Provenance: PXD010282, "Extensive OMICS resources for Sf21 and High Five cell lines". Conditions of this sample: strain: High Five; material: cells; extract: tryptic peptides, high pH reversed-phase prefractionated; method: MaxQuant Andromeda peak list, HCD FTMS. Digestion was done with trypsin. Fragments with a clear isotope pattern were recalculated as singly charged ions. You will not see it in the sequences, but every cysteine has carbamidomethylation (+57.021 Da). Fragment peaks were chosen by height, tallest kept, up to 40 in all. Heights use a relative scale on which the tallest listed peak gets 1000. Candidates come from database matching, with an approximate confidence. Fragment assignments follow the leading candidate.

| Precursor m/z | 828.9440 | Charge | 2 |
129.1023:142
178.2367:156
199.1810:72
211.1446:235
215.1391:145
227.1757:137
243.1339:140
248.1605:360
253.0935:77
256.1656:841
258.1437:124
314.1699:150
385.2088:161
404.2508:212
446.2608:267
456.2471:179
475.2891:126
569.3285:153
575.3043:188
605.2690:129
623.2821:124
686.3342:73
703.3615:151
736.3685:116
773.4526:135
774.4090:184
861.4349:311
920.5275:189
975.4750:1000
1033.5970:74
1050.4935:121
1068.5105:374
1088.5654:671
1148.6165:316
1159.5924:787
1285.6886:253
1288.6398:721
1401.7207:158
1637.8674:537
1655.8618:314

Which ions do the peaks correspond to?
446.2608: y4 | 575.3043: y5 +E | 703.3615: y6 +Q | 861.4349: y8 +SA | 975.4750: y9 +N | 1088.5654: y10 +I | 1159.5924: y11 +A | 1288.6398: y12 +E | 1401.7207: y13 +L | 256.1656: b3 +AAL | 569.3285: b6 +LEA | 129.1023: y1-H2O | 258.1437: y2-H2O | 686.3342: y6-NH3 | 199.1810: int(LL-CO) | 215.1391: int(LE-CO) | 227.1757: int(LL) | 243.1339: int(LE) | 314.1699: int(LEA)

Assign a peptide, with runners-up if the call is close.
AALLEAINSAQEGIEK (confident)

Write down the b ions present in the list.
b3 and b6.